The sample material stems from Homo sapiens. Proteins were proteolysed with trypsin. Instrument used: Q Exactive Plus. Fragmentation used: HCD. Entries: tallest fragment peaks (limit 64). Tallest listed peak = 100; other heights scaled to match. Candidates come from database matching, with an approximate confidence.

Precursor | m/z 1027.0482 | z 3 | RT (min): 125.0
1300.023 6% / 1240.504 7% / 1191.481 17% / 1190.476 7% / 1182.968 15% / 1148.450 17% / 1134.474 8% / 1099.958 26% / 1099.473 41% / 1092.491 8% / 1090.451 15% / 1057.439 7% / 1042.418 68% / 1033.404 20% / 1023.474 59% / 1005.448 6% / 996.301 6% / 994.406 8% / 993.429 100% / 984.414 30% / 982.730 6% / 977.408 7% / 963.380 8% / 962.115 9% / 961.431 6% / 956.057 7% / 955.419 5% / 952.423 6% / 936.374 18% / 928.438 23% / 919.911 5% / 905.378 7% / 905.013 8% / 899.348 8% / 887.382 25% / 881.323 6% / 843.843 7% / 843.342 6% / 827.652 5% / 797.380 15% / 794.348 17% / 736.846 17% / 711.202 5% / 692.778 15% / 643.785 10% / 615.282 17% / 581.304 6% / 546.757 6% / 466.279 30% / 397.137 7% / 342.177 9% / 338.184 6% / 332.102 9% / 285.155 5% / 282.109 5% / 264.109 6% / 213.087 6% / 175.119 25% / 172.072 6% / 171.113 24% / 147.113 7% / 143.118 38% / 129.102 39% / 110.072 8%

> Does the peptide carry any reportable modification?
Yes; carbamidomethylation on C5, phosphorylation on S7 and phosphorylation on S19.

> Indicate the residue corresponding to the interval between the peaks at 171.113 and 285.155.
It works out to 114.042, which fits asparagine (N) (residue mass 114.043).

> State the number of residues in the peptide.
The peptide has 27 residues.

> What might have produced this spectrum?
1. GLNGC[Carbamidomethyl]DS[Phospho]PDPDADDSVGHS[Phospho]PESEDKYR, 0.99

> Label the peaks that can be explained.
175.119 -> y1 | 338.184 -> y2 | 466.279 -> y3 | 581.304 -> y4 | 797.380 -> y6 | 1023.474 -> y8 | 1190.476 -> y9 | 692.778 -> y11^2 | 843.342 -> y14^2 | 936.374 -> y16^2 | 1042.418 -> y18^2 | 1148.450 -> y20^2 | 171.113 -> b2 | 285.155 -> b3 | 342.177 -> b4 | 996.301 -> b9 | 1092.491 -> y9-98 | 546.757 -> y9-98^2 | 615.282 -> y10-98^2 | 643.785 -> y11-98^2 | 736.846 -> y13-98^2 | 794.348 -> y14-98^2 | 887.382 -> y16-98^2 | 993.429 -> y18-98^2 | 1033.404 -> y18-18^2 | 1099.473 -> y20-98^2 | 1182.968 -> y21-98^2 | 143.118 -> a2 | 172.072 -> NG internal | 213.087 -> PD internal | 332.102 -> NGC[Carbamidomethyl] internal | 110.072 -> Imm-H | 843.843 -> y14^2 M+1

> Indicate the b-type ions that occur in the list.
b2, b3, b4 and b9.

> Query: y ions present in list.
y1, y2, y3, y4, y6, y8, y9, y11, y14, y16, y18 and y20.

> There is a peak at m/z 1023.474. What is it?
Identity of m/z 1023.474: y8 - the last 8 residues (PESEDKYR), charge 1+.